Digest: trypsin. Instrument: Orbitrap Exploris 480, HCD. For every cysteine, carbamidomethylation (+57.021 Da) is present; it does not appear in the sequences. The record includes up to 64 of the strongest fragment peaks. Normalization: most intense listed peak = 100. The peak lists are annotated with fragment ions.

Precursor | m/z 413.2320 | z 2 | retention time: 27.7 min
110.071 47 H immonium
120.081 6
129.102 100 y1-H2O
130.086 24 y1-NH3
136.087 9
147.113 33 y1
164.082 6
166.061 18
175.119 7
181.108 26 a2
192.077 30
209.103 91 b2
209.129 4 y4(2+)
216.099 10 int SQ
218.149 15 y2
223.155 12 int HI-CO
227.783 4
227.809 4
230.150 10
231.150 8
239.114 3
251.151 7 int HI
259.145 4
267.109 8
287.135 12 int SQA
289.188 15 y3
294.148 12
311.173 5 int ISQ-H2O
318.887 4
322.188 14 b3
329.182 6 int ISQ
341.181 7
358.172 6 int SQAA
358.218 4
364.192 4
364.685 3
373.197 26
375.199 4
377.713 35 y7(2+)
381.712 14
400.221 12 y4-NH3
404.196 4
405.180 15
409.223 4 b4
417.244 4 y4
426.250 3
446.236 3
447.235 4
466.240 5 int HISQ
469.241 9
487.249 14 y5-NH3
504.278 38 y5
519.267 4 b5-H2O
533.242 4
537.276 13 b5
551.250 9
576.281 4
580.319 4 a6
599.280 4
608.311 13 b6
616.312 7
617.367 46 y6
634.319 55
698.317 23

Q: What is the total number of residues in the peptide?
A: 8 amino acid residues.

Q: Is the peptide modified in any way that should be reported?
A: No.

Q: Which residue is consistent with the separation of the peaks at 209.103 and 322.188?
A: Gap of 113.085 observed, consistent with residue mass 113.084 for leucine or isoleucine (L/I).

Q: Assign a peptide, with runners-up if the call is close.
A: AHISQAAK
Confidence: 99%
Other possibilities: -

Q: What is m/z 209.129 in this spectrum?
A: That peak, m/z 209.129, is y4(2+): the last 4 residues (QAAK), charge 2+.

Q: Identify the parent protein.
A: Exosome complex component 10 (Exosc10, P56960), residues 703 to 710.

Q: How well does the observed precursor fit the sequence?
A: Using the theoretical m/z of 413.2325, one obtains an error of -1.2 ppm.

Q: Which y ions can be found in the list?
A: y1, y2, y3, y4, y5, y6 and y7.